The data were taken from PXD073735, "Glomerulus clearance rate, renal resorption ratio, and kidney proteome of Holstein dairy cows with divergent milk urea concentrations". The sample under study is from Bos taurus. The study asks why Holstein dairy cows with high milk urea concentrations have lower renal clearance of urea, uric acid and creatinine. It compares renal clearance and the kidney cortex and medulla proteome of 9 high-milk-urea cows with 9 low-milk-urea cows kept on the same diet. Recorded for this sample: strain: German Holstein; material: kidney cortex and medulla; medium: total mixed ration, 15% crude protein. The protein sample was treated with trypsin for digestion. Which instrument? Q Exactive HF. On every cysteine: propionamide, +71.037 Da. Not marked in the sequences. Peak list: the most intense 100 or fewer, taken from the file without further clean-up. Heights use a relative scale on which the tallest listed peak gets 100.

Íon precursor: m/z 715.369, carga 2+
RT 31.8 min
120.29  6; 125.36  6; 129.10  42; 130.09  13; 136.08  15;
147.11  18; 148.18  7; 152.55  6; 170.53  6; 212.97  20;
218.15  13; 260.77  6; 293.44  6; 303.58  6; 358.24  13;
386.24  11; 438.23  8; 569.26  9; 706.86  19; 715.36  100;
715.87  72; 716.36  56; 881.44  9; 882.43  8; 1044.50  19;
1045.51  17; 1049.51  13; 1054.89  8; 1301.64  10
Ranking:
- KGSIYSLNEGYAK (99%)
Modified residues: none
Elemental formula: C64H100N16O21
Share of listed intensity explained: 40%
Cleavages seen: 6 of 12
Residues the ladder does not order: G2-I4, S6-E9, G10-Y11
Annotation: 129.10 [y1-H2O], 130.09 [y1-NH3], 136.08 [immonium Y], 147.11 [y1], 218.15 [y2], 358.24 [a4], 386.24 [b4], 438.23 [y4], 706.86 [prec-NH3(2+)], 881.44 [y8], 882.43 [y8 iso1], 1044.50 [y9], 1045.51 [y9 iso1], 1301.64 [y12]